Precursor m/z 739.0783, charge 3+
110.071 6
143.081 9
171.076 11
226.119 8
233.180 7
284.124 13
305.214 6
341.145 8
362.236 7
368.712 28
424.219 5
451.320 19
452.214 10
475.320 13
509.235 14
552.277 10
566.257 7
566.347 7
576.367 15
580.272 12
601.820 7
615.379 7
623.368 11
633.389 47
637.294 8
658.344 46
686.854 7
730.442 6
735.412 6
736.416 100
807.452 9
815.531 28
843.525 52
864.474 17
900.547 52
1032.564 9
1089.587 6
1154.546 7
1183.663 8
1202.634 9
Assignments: 451.320 is y1 +K(+304.21), 566.347 is y2 +D, 623.368 is y3 +G, 736.416 is y4 +P(+15.99), 368.712 is y4++, 807.452 is y5 +A, 864.474 is y6 +G, 1032.564 is y8 +PA, 1089.587 is y9 +G, 1202.634 is y10 +P(+15.99), 601.820 is y10++, 658.344 is y11++ +P(+15.99), 686.854 is y12++ +G, 362.236 is b1 +(+304.21)-G, 475.320 is b2 +L, 576.367 is b3 +T, 633.389 is b4 +G, 730.442 is b5 +P, 843.525 is b6 +I, 900.547 is b7 +G, 1183.663 is b10 +P(+15.99)P(+15.99)G, 615.379 is b4-H2O, 815.531 is a6, 143.081 is int(GP(+15.99)-CO), 171.076 is int(GP(+15.99)), 226.119 is int(GPA), 284.124 is int(GP(+15.99)P(+15.99)), 341.145 is int(GP(+15.99)P(+15.99)G), 452.214 is int(P(+15.99)P(+15.99)GPA), 509.235 is int(P(+15.99)P(+15.99)GPAG), 305.214 is cleaved tag
Sequences that fit:
  (+304.21)-GLTGPIGP(+15.99)P(+15.99)GPAGAP(+15.99)GDK(+304.21) [90%]
Modified residues: a TMTpro tag on the N-terminus, oxidation on P8, oxidation on P9, oxidation on P15 and a TMTpro tag on K18
Monoisotopic mass: 2214.2141 Da
Explained intensity: 90%
Protein: Collagen alpha-1(I) chain (Col1a1, P11087)
Location: 753-770
Species: Mus musculus
Precursor neutral mass: 2214.213 Da
Order taken from the database: P11-A12

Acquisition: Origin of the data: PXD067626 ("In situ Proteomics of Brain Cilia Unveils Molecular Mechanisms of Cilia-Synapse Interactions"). Sample origin: Mus musculus. Conditions of this sample: extract: streptavidin-enriched biotinylated proteins; fraction: fraction 6. Proteolytic enzyme: trypsin. Fragmentation used: HCD.